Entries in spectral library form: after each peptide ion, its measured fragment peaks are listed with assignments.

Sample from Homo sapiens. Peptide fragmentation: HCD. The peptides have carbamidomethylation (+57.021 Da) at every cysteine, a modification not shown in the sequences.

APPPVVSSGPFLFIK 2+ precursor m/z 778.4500
120.0809 / 56.0 imm(F)
126.0550 / 11.8
129.1022 / 12.0 y1-H2O
130.0865 / 8.6 y1-NH3
133.0428 / 13.1
141.1021 / 100.0 a2
147.1125 / 18.2 y1
155.0814 / 6.0 GP internal
169.0970 / 81.7 b2
169.1330 / 9.5 PV-CO internal
171.1492 / 12.6 VV-CO internal
175.1189 / 8.4
183.1489 / 8.6
195.1126 / 12.6 PP internal
197.1282 / 9.5 PV internal
199.1076 / 8.8
199.1440 / 13.1 VV internal
200.1028 / 5.3
211.1433 / 6.6
227.1023 / 16.6
260.1965 / 12.3 y2
266.1490 / 13.7 b3
272.1711 / 9.6
284.1227 / 9.4
294.1793 / 6.0 PPV internal
327.2023 / 5.4
342.1305 / 13.4
354.7408 / 6.4
393.2492 / 9.2 PPVV internal
407.2641 / 7.7 y3
411.1504 / 11.2
412.1806 / 5.9
429.1593 / 7.9
496.2414 / 12.6
498.3470 / 7.5
625.3630 / 6.0
661.2724 / 6.7
678.3691 / 9.2
689.2670 / 6.3
694.4011 / 75.4 y13(2+)
708.4777 / 19.2
724.4348 / 13.9
742.9276 / 22.1 y14(2+)
764.4658 / 6.2 y6
821.4927 / 7.6 y7
868.4532 / 6.5
892.4626 / 6.8
893.3586 / 6.5
908.5280 / 9.0 y8
921.3550 / 6.0
934.5720 / 13.1
981.5435 / 12.9
995.5542 / 18.2 y9
1007.4908 / 8.9
1040.4231 / 5.8
1068.4246 / 7.1
1094.6224 / 17.2 y10
1095.6390 / 7.2
1121.5227 / 13.3
1128.5953 / 7.8
1193.6887 / 7.0 y11
1241.6915 / 6.0
1290.7449 / 37.2 y12
1387.7964 / 73.7 y13
Posterior probability: 99%

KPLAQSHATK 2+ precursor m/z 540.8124
110.0711 / 42.5 imm(H)
122.0714 / 5.0
128.7630 / 4.3
129.1022 / 100.0 y1-H2O
130.0862 / 19.1 y1-NH3
141.1026 / 14.7
143.2697 / 4.4
145.6439 / 4.5
147.1129 / 39.3 y1
147.2931 / 4.4
165.1391 / 8.2
167.0932 / 7.8
172.0970 / 11.4
173.0921 / 5.1 AT internal
183.1493 / 33.1 PL-CO internal
185.5622 / 4.3
197.1294 / 11.8
209.1042 / 7.2 HA internal
209.1291 / 9.1 b2-NH3
211.1443 / 14.6 PL internal
226.1555 / 14.3 b2
230.1504 / 4.9 y2-H2O
237.4974 / 4.8
248.1609 / 38.0 y2
250.5416 / 5.2
276.5063 / 5.0
282.1825 / 12.6 PLA internal
288.1931 / 8.8
294.0496 / 4.5
296.2147 / 4.5
319.1988 / 12.9 y3
321.2295 / 14.2 b3-H2O
328.1113 / 6.9
334.3676 / 4.5
339.2401 / 7.4 b3
349.7162 / 5.0
397.1863 / 4.3 SHAT internal
412.1740 / 5.2
456.2558 / 18.6 y4
468.2134 / 4.3
487.2332 / 4.4
489.9261 / 4.2
494.7991 / 4.5
512.8095 / 6.8
525.2810 / 6.5 y5-H2O
537.2797 / 7.6
543.2903 / 15.3 y5
606.3400 / 7.4
671.3486 / 4.4 y6
694.0294 / 4.3
705.3705 / 13.6
724.3772 / 8.7 y7-H2O
742.3850 / 43.6 y7
744.4197 / 4.8 b7-H2O
762.4243 / 5.1 b7
806.4232 / 5.1
833.4647 / 5.8 b8
855.4669 / 25.3 y8
909.3720 / 4.6
934.5144 / 9.9 b9
942.5497 / 4.8
952.5206 / 60.5 y9
996.6462 / 5.8
1087.5715 / 4.6
Posterior probability: 99%

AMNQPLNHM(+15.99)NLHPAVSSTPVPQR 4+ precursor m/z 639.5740
183.1130 / 9.3
187.1441 / 4.8
197.1290 / 10.8 PV internal
200.1394 / 6.4 LN-CO internal
200.6194 / 10.9 y3(2+)
203.0850 / 14.2 b2
211.1079 / 12.3
215.1393 / 5.1
226.0821 / 7.9
228.1348 / 29.2 LN internal
243.1096 / 13.8 NQ internal
298.6798 / 23.0 y5(2+)
317.1278 / 5.8 b3
334.1536 / 4.8
383.2045 / 5.0 y3-NH3
400.2306 / 100.0 y3
445.1878 / 6.3 b4
499.2984 / 9.4 y4
532.7549 / 6.4
563.5909 / 4.9
564.2678 / 5.0
596.3525 / 93.4 y5
601.6053 / 5.0
608.2877 / 5.5
630.8175 / 5.2
633.6317 / 19.0
643.3116 / 5.9
692.3393 / 6.1
704.3625 / 16.0 y19(3+)
727.8354 / 9.1
741.3711 / 5.2
771.3490 / 23.7
773.3834 / 5.5
785.0677 / 10.3 y21(3+)
793.3694 / 6.0 b14(2+)
836.3864 / 5.2
842.9048 / 8.3 b15(2+)
844.8849 / 51.1
846.4061 / 10.4
861.4193 / 5.7
871.4523 / 6.5 y8
877.4154 / 7.2 b16-H2O(2+)
886.4146 / 6.4 b16(2+)
893.4002 / 9.1
893.8915 / 12.4
901.9095 / 20.1
902.4114 / 28.2
907.3938 / 5.9
907.8970 / 7.1
911.9212 / 6.0
920.9357 / 17.7 b17-H2O(2+)
929.9351 / 6.3 b17(2+)
930.4443 / 8.1 b17(2+)+i
958.4518 / 6.4
962.4480 / 5.1
962.9557 / 8.0
970.5251 / 4.6 y9
971.4531 / 23.2 b18-H2O(2+)
980.4745 / 8.1 b18(2+)
980.9548 / 10.6
1056.0365 / 6.7 y19(2+)
1064.5028 / 5.8
1138.6168 / 6.3 y11
1417.6477 / 6.2 b12
Posterior probability: 99%